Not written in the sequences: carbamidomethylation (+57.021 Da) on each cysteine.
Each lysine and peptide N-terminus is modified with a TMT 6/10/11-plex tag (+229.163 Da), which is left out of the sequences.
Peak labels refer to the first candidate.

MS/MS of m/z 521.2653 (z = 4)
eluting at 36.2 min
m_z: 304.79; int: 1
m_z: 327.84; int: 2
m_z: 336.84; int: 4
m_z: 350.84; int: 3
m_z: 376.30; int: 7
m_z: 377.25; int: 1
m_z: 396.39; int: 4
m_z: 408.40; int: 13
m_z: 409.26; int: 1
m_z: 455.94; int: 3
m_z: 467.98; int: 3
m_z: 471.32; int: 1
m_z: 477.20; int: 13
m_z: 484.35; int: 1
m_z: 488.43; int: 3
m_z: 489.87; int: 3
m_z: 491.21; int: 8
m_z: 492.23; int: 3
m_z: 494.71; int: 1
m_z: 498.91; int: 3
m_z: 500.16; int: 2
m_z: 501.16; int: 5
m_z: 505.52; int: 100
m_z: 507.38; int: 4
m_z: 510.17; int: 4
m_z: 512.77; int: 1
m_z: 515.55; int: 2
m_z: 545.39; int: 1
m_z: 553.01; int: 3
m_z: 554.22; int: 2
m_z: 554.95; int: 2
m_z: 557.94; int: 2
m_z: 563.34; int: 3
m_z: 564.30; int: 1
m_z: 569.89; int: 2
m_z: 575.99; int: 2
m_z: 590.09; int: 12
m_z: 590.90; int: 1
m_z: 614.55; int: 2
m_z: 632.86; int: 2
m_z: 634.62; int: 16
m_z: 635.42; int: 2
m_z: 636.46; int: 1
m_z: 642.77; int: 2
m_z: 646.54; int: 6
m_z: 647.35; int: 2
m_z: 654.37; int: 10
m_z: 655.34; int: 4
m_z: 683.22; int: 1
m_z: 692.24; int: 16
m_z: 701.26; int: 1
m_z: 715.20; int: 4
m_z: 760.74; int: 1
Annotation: y1 376.30, y1+i 377.25, b5²⁺ 408.40, b10³⁺ 477.20, y6²⁺ 488.43, b6²⁺ 489.87, y2 491.21, y2+i 492.23, y7²⁺ 553.01, b3 563.34, b3+i 564.30, b8²⁺ 590.09, y8²⁺ 634.62, b9²⁺ 646.54, y3 654.37, y3+i 655.34, y9²⁺ 692.24
Potential peptides: {"VSM[+15.9949]HDYEALHYDK": "99%"}
Chemical formula: C87[13C]8H142N20[15N]2O28S
Precursor error: +1.3 ppm
Intensity explained: 41%
Backbone bonds with an ion: 10 of 12
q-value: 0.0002
Protein match: Diacylglycerol kinase zeta (DGKZ, Q13574)
Organism: Homo sapiens
Neutral mass: 2081.032 Da
Order not fixed by the main ion series: V1-M3

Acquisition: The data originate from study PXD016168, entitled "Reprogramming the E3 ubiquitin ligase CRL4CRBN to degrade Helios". Sampled organism(s): Homo sapiens. Experimental condition: run type: fraction series; strain: Jurkat; material: cells; health: T-cell acute lymphoblastic leukemia cell line; time: 4 hours; tmt channels: vehicle (DMSO) x3, ALV1 1 µM, ALV2 1 µM; fraction: 4. Proteins were proteolysed with trypsin. For these measurements the instrument was Orbitrap Fusion Lumos and fragmentation was done by CID. Fragments were measured at unit resolution, so match them within 0.5 m/z.